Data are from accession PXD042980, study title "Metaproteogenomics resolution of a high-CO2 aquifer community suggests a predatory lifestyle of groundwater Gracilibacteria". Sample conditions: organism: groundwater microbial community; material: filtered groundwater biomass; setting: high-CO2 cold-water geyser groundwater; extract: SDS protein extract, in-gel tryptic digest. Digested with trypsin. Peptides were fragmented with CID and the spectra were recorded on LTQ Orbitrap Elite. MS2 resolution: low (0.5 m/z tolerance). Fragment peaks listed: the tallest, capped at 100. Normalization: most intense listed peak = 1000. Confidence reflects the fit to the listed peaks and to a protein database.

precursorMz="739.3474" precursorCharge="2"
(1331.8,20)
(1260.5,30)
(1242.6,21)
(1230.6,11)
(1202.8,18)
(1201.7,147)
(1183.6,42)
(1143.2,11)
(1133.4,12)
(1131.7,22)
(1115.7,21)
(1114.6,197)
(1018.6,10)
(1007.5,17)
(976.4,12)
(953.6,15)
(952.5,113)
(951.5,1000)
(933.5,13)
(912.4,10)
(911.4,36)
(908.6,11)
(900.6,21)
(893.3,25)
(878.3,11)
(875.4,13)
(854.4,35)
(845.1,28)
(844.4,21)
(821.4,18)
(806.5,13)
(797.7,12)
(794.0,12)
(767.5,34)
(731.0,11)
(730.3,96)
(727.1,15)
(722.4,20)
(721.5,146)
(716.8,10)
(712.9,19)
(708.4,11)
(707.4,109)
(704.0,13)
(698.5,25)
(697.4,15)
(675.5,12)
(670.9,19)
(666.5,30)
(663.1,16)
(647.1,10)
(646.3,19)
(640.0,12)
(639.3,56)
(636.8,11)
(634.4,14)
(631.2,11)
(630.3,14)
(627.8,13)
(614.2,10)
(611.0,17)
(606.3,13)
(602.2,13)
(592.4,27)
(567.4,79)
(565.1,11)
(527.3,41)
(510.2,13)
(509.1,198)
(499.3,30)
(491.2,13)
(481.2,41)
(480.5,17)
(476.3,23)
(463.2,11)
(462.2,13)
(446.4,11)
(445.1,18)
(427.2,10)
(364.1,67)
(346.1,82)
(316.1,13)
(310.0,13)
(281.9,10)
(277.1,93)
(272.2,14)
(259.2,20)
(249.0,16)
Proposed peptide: M(+15.99)ESYPSTVSYVAK
Certainty: 99%
Molecular formula: C65H100N14O23S
Precursor error: -0.3 ppm
Cleavages seen: 8 of 12
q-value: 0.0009
Labelled peaks:
* 951.5 = y9+
* 509.1 = b4-H2O+
* 1114.6 = y10+
* 1201.7 = y11+
* 952.5 = y9+ 13C
* 730.3 = p-H2O++
* 277.1 = b2+
* 346.1 = b3-H2O+
* 567.4 = y5+
* 364.1 = b3+
* 1183.6 = y11-H2O+
* 527.3 = b4+
* 911.4 = b8+
* 854.4 = y8+
* 767.5 = y7+
* 1260.5 = b11+
* 499.3 = a4+
* 666.5 = y6+
* 592.4 = y11-H2O++
* 893.3 = b8-H2O+
* 476.3 = y9++
* 1242.6 = b11-H2O+
* 1115.7 = y10+ 13C
* 259.2 = b2-H2O+
* 1202.8 = y11+ 13C
* 510.2 = b4-H2O+ 13C
* 912.4 = b8+ 13C